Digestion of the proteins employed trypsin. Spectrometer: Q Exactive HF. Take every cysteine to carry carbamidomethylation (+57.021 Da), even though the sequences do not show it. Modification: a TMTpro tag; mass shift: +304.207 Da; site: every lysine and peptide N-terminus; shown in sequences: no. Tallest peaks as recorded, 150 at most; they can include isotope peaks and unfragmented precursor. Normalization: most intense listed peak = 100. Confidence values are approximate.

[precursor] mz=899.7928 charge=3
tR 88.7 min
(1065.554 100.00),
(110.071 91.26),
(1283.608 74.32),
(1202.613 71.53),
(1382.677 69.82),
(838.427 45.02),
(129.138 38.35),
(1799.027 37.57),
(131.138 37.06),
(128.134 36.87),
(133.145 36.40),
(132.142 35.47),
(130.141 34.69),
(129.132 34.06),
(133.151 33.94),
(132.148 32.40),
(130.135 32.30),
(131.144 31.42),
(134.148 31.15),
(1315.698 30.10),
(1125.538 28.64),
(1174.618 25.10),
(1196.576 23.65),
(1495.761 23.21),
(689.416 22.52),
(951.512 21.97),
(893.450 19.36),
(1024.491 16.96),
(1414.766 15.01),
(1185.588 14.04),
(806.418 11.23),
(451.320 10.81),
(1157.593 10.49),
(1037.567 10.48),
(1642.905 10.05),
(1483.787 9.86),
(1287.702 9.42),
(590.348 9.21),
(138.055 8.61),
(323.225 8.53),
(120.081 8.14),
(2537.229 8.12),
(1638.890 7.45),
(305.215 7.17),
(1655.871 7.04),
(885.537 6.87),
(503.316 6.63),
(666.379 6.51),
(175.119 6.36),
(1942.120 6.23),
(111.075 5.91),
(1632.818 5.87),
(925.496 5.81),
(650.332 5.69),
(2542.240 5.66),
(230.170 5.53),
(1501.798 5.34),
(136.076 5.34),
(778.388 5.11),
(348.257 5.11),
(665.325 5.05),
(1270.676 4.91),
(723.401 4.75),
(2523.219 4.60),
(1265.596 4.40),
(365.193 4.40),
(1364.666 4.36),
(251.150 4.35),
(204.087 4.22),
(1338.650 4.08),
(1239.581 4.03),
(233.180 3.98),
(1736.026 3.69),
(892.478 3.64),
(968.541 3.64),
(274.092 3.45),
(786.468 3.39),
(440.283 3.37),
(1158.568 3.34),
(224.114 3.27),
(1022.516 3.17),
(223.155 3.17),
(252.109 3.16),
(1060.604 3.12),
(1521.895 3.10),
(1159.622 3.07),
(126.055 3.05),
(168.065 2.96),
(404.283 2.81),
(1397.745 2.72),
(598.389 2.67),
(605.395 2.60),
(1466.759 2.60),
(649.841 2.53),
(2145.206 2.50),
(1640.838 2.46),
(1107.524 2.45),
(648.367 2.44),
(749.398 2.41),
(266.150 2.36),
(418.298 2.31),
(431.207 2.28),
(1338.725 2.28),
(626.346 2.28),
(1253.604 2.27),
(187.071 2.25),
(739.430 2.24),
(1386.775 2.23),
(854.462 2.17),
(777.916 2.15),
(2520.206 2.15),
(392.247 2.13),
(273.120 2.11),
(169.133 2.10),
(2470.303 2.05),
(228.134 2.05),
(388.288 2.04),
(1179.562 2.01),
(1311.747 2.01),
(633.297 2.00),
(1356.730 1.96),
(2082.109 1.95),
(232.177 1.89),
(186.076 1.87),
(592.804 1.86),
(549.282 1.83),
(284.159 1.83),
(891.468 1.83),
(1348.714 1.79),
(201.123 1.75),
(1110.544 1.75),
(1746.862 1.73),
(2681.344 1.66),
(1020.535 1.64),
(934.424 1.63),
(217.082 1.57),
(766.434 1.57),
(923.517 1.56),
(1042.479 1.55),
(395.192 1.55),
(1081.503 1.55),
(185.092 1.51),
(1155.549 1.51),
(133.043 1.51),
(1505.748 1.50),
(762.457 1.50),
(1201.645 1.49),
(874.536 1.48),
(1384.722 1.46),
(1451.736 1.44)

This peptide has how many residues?
Residues: 22.

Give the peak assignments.
y1 +R (175.119); y4 +TCL (549.282); y5 +T (650.332); y6 +V (749.398); y7 +G (806.418); y8 +S (893.450); y9 +M (1024.491); y10 +T (1125.538); y11 +A (1196.576); y12 +S (1283.608); y13 +V (1382.677); y14 +L (1495.761); y15 +H (1632.818); y16 +N (1746.862); b2 +PT (503.316); b3 +Y (666.379); b4 +G (723.401); b5 +D (838.427); b6 +L (951.512); b7 +N (1065.554); b8 +H (1202.613); b9 +L (1315.698); b10 +V (1414.766); b11 +S (1501.798); y3-NH3 (431.207); y5-NH3 (633.297); y10-H2O (1107.524); y12-H2O (1265.596); y13-H2O (1364.666); b3-H2O (648.367); b8-NH3 (1185.588); b8-H2O²⁺ (592.804); b9-NH3²⁺ (649.841); b10-NH3 (1397.745); b11-H2O (1483.787); b12-H2O²⁺ (777.916); b13-H2O (1655.871); a6 (923.517); a8 (1174.618); a9 (1287.702); a10 (1386.775); VT internal (201.123); HL-CO internal (223.155); NH-CO internal (224.114); LN internal (228.134); HL internal (251.150); NH internal (252.109); LNH internal (365.193); Imm-H (110.071); Imm-C(cam) (133.043); Imm-Y (136.076); tag ion (305.215); reporter ion (128.134); reporter ion (129.132); reporter ion (129.138); reporter ion (130.135); reporter ion (130.141); reporter ion (131.138); reporter ion (131.144); reporter ion (132.142); reporter ion (132.148); reporter ion (133.145); reporter ion (133.151); reporter ion (134.148); Imm-H isotope (111.075)

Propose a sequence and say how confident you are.
PTYGDLNHLVSATMSGVTTCLR
Certainty: 0.99

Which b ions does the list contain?
b2, b3, b4, b5, b6, b7, b8, b9, b10 and b11.

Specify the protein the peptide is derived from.
Tubulin beta-5 chain (Tubb5, P69897), residues 220 to 241; the same sequence is also encoded elsewhere (other genes: 6).

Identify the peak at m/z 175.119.
m/z 175.119, ion y1, the last residue (R), charge 1+.

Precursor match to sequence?
The m/z should be 899.7935 in theory, so the error is -0.8 ppm.